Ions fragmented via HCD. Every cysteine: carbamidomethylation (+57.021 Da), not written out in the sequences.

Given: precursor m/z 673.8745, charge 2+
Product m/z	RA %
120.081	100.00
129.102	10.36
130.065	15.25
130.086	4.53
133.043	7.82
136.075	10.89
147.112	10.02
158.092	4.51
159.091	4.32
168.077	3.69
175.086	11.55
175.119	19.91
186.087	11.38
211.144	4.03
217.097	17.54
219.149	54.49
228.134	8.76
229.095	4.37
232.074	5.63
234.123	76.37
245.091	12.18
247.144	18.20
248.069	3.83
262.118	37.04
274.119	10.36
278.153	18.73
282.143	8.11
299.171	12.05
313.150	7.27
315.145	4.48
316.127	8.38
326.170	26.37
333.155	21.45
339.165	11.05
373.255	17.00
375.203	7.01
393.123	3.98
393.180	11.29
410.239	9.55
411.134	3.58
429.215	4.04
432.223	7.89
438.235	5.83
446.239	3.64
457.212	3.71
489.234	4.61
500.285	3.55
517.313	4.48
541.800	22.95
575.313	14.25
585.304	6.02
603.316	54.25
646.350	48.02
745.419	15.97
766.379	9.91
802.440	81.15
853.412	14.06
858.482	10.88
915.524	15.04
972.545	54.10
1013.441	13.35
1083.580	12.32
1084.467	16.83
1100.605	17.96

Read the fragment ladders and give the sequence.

The 2+ precursor ion, m/z 673.8745, has neutral mass 1345.734 Da.

The y ions, taken from the C-terminus, build up from water plus a proton (19.018):
y1 175.119: +156.101 = R
y3 373.255: +198.136 = a gap consistent with V + V
y5 575.313: +202.058 = possibly A + M, or D + S (order not shown)
y6 646.350: +71.037 = A
y7 745.419: +99.069 = V
y8 802.440: +57.021 = G
y9 915.524: +113.084 = L/I
y10 972.545: +57.021 = G
y11 1100.605: +128.060 = Q
Last y ion to whole peptide (MH+): 246.14 = possibly F + V (order not shown)

b ions in order from the N-terminus, measured from a proton (1.007):
b2 247.144: +246.137 = possibly F + V (order not shown)
b3 375.203: +128.059 = Q
b4 432.223: +57.020 = G

So far the sequence reads [246.137 Da]QGLGVA[202.058 Da][198.136 Da]R, with masses in place of the unread parts. L is written for L/I.

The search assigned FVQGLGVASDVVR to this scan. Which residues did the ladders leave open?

FV accounts for the 246.137 gap (calc. 246.137).
SD accounts for the 202.058 gap (calc. 202.059).
VV accounts for the 198.136 gap (calc. 198.137).
Total: 1345.735 Da calculated, 1345.734 Da from the precursor.

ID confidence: high
Fragment ions:
120.08: imm. F
158.09: y1-NH3
175.12: y1
186.09: internal-QG
219.15: a2
228.13: internal-VQ
247.14: b2
299.17: internal-QGL
373.26: y3
375.20: b3
432.22: b4
541.80: y11-H2O++
575.31: y5
585.30: b6-NH3
646.35: y6
745.42: y7
802.44: y8
915.52: y9
972.55: y10
1083.58: y11-NH3
1100.61: y11